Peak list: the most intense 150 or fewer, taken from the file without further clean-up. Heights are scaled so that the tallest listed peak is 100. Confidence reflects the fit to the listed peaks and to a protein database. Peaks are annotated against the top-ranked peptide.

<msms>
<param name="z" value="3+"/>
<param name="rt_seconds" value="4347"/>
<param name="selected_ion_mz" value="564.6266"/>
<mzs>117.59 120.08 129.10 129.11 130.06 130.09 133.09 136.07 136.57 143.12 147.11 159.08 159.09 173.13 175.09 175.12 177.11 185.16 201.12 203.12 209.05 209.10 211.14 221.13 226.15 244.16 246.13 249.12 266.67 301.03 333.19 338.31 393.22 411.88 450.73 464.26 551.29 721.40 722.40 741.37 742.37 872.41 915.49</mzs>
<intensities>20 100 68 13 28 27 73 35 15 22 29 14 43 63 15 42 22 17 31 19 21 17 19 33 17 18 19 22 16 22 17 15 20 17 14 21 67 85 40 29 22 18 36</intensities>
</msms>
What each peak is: 175.12 [y1 +R]; 393.22 [y3 +AF]; 464.26 [y4 +A]; 551.29 [y5 +S]; 721.40 [y7 +GL]; 741.37 [b7]; 872.41 [b8 +M]; 120.08 [F immonium]; 722.40 [y7 isotope]; 742.37 [b7 isotope]
Best match: LTHNFGAMVGLSAAFR (high)
Mods: none; Formula: C76H118N22O20S; Calculated monoisotopic mass: 1690.8613 Da; Precursor mass error: -2.0 ppm; Matched intensity: 34%; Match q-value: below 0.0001; Source protein: Nif-specific regulatory protein NifA (nifA, A0A0K2GIZ6); Location: 191-206; Taxon: Nitrospira moscoviensis; Precursor neutral mass: 1690.858 Da; Order taken from the database: L1-A7, G10-L11, A14-F15

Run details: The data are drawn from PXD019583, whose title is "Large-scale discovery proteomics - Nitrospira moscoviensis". Derived from Nitrospira moscoviensis. The sample: run type: fraction series; strain: M-1; genome: NZ_CP011801.1; material: cells; medium: NOB mineral salts medium with nitrite; setting: membrane bioreactor, steady state; extract: soluble protein fraction, high pH reversed-phase fractionated; fraction: high pH fraction 8. Peptides were generated by digestion with trypsin. The data come from Q Exactive.